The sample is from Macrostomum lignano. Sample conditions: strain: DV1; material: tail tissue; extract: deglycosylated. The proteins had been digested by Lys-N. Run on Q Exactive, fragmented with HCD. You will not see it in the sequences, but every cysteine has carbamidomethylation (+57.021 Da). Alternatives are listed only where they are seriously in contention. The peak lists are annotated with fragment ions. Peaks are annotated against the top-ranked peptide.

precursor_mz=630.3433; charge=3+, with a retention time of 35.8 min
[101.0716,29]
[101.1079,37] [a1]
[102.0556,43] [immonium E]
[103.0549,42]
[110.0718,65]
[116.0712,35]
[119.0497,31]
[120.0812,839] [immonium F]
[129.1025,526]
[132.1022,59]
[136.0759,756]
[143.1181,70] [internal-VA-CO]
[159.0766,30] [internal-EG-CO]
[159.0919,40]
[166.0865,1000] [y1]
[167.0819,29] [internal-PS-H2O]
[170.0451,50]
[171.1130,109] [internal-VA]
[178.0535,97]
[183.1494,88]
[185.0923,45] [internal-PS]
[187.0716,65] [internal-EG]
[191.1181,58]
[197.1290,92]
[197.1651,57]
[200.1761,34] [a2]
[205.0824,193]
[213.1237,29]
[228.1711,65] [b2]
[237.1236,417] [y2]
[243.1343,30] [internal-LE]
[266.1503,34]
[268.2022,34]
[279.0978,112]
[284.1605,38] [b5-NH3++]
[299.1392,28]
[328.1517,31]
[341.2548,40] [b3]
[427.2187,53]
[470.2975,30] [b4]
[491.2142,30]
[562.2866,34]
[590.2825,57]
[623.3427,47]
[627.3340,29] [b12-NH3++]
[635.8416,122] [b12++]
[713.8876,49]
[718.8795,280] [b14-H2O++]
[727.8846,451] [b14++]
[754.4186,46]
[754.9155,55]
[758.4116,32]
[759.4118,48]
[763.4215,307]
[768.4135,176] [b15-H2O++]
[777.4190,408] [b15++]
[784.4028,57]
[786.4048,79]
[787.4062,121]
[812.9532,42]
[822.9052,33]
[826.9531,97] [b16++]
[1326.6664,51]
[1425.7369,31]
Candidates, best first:
#1 KVLENAEGARTTPSVVAF	strong
Mods: none
Formula: C83H137N23O27
Theoretical neutral mass: 1888.0054 Da
Share of listed intensity explained: 55%
Bonds covered: 8 of 17
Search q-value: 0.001
Neutral mass: 1888.008 Da
Peptide ends: one end was not made by the enzyme
Stretches of unproven order: K1-V2, N5-T12, P13-S14